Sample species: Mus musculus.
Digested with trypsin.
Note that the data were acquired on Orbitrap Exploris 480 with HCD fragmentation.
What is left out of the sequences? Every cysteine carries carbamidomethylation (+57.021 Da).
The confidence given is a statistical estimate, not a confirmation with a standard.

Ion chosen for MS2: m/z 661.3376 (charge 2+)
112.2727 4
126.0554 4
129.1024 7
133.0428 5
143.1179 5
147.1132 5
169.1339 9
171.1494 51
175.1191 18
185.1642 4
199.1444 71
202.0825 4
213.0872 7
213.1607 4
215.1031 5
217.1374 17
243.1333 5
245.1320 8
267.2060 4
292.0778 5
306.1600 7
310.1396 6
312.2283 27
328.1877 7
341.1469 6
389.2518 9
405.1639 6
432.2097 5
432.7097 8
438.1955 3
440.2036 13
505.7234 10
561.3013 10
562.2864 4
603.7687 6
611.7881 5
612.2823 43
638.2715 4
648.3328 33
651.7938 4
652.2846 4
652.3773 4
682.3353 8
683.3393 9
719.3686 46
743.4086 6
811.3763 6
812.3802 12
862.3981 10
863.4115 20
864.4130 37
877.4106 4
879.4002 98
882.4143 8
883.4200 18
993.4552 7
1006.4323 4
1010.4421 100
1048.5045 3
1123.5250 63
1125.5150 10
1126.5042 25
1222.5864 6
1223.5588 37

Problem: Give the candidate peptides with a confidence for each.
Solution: VVIMCASGDTIR
Estimated confidence: confident, 99%
Close rivals: -

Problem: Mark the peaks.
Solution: imm(C(cam)) at 133.0428 | a2 at 171.1494 | y1 at 175.1191 | internal-VI-CO at 185.1642 | b2 at 199.1444 | internal-VI at 213.1607 | internal-IM-CO at 217.1374 | internal-IM at 245.1320 | internal-MC at 292.0778 | b3 at 312.2283 | y3 at 389.2518 | internal-IMC at 405.1639 | y8++ at 440.2036 | y9++ at 505.7234 | y5 at 561.3013 | y6 at 648.3328 | y7 at 719.3686 | y8 at 879.4002 | y9 at 1010.4421 | y10 at 1123.5250 | y11 at 1222.5864

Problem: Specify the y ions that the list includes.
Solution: y1, y3, y5, y6, y7, y8, y9, y10 and y11.

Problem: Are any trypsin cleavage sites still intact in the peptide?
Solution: Zero missed sites.